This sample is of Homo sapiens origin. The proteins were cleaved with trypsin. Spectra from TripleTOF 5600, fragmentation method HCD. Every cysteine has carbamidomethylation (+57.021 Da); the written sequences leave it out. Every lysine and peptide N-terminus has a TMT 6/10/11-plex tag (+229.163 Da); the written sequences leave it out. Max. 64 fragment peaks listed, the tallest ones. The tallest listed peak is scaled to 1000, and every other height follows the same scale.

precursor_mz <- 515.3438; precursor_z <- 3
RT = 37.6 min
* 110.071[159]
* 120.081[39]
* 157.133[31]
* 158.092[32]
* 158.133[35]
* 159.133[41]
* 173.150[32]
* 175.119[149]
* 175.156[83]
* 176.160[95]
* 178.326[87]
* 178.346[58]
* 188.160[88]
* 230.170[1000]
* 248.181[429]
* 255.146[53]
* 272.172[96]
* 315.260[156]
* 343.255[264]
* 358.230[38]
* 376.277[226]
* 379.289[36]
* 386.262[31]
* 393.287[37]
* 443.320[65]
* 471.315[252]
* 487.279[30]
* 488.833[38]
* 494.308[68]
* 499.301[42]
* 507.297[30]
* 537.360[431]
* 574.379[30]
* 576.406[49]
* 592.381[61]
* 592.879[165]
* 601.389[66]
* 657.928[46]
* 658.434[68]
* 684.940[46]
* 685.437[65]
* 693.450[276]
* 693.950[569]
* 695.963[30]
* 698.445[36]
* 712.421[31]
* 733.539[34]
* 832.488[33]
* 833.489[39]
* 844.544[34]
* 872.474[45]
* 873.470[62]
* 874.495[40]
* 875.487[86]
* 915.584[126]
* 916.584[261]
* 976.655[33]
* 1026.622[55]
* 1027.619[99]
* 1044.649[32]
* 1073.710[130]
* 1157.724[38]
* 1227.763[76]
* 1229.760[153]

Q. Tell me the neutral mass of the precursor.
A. Neutral mass = 3 × (m/z − 1.00728) = 1543.010 Da.

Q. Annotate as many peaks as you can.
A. 376.277 y1+ +K, 733.539 y2+ +K, 976.655 y5+ +GSV, 488.833 y5++, 1073.710 y6+ +P, 537.360 y6++, 601.389 y7++ +Q, 343.255 b1+ +L, 471.315 b2+ +Q, 712.421 b5+ +PGS, 592.381 y7-H2O++, 592.879 y7-NH3++, 315.260 a1+, 443.320 a2+, 698.445 internal-PGSVK, 230.170 cleaved tag

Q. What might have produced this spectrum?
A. LQPGSVKK
Confidence: 99%

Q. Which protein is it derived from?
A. Calponin-1 (CNN1, P51911), residues 67 to 74; number of other genes with the same peptide: 1.

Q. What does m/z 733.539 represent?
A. m/z 733.539 is assigned as y2+, that is, the last 2 residues (KK), charge 1+.